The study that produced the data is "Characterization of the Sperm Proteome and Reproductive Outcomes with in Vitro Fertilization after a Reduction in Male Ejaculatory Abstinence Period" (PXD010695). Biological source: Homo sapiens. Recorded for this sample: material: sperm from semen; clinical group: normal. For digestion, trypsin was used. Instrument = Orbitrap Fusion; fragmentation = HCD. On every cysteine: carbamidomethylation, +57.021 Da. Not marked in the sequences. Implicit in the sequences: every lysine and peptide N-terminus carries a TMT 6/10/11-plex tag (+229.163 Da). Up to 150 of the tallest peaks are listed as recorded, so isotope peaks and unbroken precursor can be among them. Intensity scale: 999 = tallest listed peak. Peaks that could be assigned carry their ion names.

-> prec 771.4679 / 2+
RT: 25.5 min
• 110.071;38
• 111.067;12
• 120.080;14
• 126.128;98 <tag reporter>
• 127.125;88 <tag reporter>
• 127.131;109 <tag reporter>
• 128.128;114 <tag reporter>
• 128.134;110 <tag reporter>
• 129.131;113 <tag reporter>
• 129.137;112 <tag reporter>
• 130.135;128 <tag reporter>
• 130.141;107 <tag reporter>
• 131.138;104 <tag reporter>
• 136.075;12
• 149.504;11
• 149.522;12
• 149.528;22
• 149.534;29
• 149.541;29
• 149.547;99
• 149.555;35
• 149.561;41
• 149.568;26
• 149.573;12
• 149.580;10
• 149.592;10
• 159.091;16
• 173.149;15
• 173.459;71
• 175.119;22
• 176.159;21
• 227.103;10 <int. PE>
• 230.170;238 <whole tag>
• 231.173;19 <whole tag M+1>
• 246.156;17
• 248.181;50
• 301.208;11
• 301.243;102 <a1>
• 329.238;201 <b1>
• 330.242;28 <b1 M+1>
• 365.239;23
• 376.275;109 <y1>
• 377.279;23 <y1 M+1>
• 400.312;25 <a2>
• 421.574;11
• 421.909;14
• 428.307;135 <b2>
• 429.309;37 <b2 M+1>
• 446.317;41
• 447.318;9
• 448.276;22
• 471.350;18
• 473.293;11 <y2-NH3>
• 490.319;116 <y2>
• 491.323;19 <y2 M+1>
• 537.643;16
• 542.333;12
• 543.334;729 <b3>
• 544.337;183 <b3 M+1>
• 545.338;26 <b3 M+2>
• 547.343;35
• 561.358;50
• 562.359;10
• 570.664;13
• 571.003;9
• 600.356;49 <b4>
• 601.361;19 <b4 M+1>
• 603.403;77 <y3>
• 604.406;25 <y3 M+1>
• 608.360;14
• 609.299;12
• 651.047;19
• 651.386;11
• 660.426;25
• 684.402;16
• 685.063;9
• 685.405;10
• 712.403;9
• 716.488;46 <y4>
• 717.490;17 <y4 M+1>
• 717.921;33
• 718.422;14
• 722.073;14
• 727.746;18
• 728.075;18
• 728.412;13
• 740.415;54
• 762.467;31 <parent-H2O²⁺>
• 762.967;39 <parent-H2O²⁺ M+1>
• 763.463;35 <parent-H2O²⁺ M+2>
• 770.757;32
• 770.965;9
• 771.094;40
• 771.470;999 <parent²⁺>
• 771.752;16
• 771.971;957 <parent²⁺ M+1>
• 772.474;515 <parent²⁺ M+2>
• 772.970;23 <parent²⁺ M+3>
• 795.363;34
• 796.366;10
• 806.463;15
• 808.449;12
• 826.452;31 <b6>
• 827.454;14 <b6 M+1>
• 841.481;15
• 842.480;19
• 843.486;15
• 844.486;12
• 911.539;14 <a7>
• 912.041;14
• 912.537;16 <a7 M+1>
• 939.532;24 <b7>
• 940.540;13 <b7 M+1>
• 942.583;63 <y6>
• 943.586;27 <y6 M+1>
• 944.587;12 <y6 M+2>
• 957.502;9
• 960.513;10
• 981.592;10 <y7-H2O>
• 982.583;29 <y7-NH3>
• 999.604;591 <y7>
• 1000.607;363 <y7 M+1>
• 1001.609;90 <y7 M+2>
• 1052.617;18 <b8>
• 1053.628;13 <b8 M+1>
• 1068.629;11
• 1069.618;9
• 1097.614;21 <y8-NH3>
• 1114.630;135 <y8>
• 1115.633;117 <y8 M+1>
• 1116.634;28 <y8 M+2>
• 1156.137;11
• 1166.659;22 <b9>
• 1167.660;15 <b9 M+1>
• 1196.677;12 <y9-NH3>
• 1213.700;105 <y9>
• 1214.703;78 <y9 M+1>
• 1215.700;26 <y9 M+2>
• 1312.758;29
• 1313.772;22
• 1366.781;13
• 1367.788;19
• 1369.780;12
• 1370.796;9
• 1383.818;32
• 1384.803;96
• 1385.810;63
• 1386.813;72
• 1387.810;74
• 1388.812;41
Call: VVN[Deamidated]GPEILNK (near certain)
PTMs: deamidation on N3
Precursor mass error: -1.2 ppm
Backbone bonds with an ion: 8 of 9
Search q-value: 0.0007